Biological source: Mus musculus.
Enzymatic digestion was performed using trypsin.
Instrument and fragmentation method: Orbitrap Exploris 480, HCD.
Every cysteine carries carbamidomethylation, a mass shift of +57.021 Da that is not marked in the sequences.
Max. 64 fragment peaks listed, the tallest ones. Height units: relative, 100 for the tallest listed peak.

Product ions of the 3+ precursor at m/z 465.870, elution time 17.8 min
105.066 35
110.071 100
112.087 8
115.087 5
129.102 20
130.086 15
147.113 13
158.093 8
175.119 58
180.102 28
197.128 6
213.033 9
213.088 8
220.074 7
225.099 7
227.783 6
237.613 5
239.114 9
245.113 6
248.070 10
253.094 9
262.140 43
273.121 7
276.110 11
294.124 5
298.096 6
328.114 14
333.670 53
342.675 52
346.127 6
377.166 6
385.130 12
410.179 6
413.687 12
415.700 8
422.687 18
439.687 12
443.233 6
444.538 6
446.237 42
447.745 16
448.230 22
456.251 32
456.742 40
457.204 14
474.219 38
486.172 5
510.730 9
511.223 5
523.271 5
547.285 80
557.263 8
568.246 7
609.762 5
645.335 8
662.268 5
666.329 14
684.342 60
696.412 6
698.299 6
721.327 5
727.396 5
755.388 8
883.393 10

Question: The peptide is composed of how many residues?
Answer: Its length is 12 residues.

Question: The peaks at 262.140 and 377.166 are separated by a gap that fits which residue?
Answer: The gap comes to 115.026. The residue that fits is aspartate (D), residue mass 115.027.

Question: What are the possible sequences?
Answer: LM(ox)DHGQSHPDDK - 99%

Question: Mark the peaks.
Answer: 110.071: imm H, 129.102: y1-H2O+, 130.086: y1-NH3+, 147.113: y1+, 197.128: b2-CH4SO+, 237.613: y4++, 245.113: y2-NH3+, 262.140: y2+, 273.121: int GQS, 328.114: int PDD, 377.166: y3+, 410.179: int HGQS, 413.687: y7++, 444.538: prec-CH4SO+++, 474.219: y4+, 510.730: y9++, 568.246: y10++, 698.299: b6+, 721.327: b7-CH4SO+, 883.393: y8+
Further peaks fit a co-eluting peptide: SCHTGVDR/2 at m/z 466.21, with 175.119: y1+, 248.070: b2+, 385.130: b3+, 446.237: y4+, 547.285: y5+, 684.342: y6+